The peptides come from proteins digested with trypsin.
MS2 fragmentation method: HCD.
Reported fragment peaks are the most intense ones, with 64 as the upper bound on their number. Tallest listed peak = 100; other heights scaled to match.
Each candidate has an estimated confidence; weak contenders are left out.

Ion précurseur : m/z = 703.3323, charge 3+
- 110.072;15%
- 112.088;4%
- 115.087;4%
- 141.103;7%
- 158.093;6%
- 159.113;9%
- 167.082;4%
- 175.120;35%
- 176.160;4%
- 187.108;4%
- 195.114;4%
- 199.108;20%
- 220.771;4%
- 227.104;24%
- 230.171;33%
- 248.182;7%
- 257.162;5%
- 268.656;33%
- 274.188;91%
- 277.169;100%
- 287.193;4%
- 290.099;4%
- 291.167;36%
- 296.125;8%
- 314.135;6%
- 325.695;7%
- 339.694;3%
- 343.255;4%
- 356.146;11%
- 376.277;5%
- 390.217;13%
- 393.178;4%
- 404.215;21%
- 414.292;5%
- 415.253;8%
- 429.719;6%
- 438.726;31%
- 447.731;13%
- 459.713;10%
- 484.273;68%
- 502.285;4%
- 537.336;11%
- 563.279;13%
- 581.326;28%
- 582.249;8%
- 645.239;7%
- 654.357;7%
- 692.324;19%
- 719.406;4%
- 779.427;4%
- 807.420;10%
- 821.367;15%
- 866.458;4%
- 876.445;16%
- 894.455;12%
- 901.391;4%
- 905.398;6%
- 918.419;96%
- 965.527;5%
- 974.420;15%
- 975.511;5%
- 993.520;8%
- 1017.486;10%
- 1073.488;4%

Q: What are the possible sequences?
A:
- (tmt)-GQS(ph)PPESVVPEESSDVR 0.99

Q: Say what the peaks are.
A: imm(R-NH3) = 112.088, y1-NH3 = 158.093, internal SV-CO = 159.113, y1 = 175.120, internal SV = 187.108, y3^2+ = 195.114, internal PE-CO = 199.108, internal PE = 227.104, whole tag = 230.171, y2-NH3 = 257.162, y2 = 274.188, b1 = 287.193, internal SSD = 290.099, internal PES-H2O = 296.125, internal PES = 314.135, internal PEE = 356.146, b2 = 415.253, y8^2+ = 459.713, b3-H3PO4 = 484.273, y5 = 563.279, b4-H3PO4 = 581.326, b3 = 582.249, internal PEESSD = 645.239, y6 = 692.324, b6-H3PO4 = 807.420, y7 = 821.367, b7-H3PO4 = 894.455, y8-NH3 = 901.391, b6 = 905.398, y8 = 918.419, b7-H2O = 974.420, b8-H3PO4 = 993.520, y9 = 1017.486, b8-H2O = 1073.488

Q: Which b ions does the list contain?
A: b1, b2, b3 and b6.

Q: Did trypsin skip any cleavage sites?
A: None were missed.

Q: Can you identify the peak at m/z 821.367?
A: Peak m/z 821.367 -> y7: the last 7 residues (EESSDVR), charge 1+.